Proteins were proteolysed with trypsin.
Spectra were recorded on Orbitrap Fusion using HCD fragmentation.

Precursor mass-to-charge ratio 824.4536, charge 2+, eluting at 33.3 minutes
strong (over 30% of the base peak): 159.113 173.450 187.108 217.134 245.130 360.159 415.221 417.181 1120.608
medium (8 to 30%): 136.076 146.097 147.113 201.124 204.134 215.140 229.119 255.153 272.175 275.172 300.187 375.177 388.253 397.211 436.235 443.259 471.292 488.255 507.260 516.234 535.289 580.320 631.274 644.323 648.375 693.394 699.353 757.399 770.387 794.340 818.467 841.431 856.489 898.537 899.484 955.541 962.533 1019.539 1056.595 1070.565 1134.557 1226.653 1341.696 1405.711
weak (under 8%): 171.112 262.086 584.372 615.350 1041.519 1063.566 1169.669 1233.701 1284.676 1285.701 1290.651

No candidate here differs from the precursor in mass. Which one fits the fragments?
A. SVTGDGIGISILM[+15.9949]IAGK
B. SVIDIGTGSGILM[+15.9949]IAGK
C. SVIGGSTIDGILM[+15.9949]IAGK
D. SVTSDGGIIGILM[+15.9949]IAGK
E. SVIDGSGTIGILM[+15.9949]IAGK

B, namely SVIDIGTGSGILM[+15.9949]IAGK. In terms of matched b and y ions, the counts are 7 for A, 14 for B, 9 for C, 8 for D and 11 for E.

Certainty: 99%
Marked peaks:
147.113: y1
159.113: a2
187.108: b2
204.134: y2
275.172: y3
300.187: b3
388.253: y4
397.211: b4-H2O
415.221: b4
471.292: y5-CH4SO
535.289: y5
648.375: y6
818.467: y8
898.537: y10-CH4SO
962.533: y10
1063.566: y11
1120.608: y12
1233.701: y13